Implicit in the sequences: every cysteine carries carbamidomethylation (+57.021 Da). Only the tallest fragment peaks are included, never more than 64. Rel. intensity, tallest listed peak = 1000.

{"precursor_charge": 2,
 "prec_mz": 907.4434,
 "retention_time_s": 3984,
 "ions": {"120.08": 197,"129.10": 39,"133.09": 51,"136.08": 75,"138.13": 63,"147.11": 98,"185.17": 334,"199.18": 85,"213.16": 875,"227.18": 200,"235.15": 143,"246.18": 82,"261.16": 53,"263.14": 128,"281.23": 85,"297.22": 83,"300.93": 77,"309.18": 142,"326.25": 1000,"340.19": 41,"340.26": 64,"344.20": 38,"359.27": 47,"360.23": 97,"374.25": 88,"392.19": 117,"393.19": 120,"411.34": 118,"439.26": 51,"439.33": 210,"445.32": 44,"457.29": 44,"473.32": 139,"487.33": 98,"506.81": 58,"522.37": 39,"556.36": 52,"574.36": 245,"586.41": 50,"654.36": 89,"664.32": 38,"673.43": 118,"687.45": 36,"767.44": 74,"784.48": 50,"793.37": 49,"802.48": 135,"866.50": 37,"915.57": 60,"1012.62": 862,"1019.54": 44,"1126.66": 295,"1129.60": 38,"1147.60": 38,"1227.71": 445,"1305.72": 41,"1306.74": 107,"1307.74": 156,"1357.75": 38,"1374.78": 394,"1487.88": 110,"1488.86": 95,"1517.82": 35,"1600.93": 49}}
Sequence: EDFFQQLLEATSEEK (90%)
PTMs: none | Calculated monoisotopic mass: 1812.8418 Da | Precursor error: +16.8 ppm | Bonds covered: 5 of 14 | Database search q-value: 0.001 | Protein: PucR family transcriptional regulator (CKN69_09965, A0A2R8A082) | Protein positions: 284-298 | Observed mass: 1812.872 Da | Stretches of unproven order: E1-Q5, A10-E14
Peaks accounted for: 147.11 = y1, 664.32 = y6, 793.37 = y7, 1019.54 = y9, 1147.60 = y10, 129.10 = y1-H2O, 1129.60 = y10-H2O, 120.08 = Imm-F
Likely co-fragmented peptide: VILLFTNPIEVSQIVK, charge 2, m/z 907.06; its peaks: 213.16 = b2, 246.18 = y2, 326.25 = b3, 359.27 = y3, 439.33 = b4, 487.33 = y4, 574.36 = y5, 586.41 = b5, 673.43 = y6, 687.45 = b6, 802.48 = y7, 915.57 = y8, 1012.62 = y9, 1126.66 = y10, 1227.71 = y11, 1374.78 = y12

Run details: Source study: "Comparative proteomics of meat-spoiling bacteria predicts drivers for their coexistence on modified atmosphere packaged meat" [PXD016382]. Sample details: material: bacterial cells; medium: meat simulation medium; time: exponential growth phase. Digested with trypsin. Instrument = Q Exactive HF-X; fragmentation = HCD.